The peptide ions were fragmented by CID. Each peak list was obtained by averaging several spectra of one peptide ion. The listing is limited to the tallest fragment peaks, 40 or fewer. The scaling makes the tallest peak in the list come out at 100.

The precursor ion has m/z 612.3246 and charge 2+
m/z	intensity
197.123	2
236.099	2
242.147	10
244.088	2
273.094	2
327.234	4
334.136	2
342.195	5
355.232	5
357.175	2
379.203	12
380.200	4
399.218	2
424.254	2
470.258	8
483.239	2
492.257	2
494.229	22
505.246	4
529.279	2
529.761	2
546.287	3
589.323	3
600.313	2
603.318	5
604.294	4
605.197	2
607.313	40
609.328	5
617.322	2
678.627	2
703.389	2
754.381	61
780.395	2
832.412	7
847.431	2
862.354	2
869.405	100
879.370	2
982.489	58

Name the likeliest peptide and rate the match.
  AGILDFLDFGR: 0.99

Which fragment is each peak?
- 242.147: b3
- 327.234: a4
- 342.195: internal ILD
- 355.232: b4
- 379.203: y3
- 380.200: y3 13C
- 399.218: internal GILD
- 470.258: b5
- 483.239: y8-17^2
- 494.229: y4
- 589.323: a6
- 603.318: parent-18^2
- 607.313: y5
- 617.322: b6
- 754.381: y6
- 869.405: y7
- 982.489: y8

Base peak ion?
m/z 869.405 = y7; the last 7 residues (DFLDFGR), charge 1+.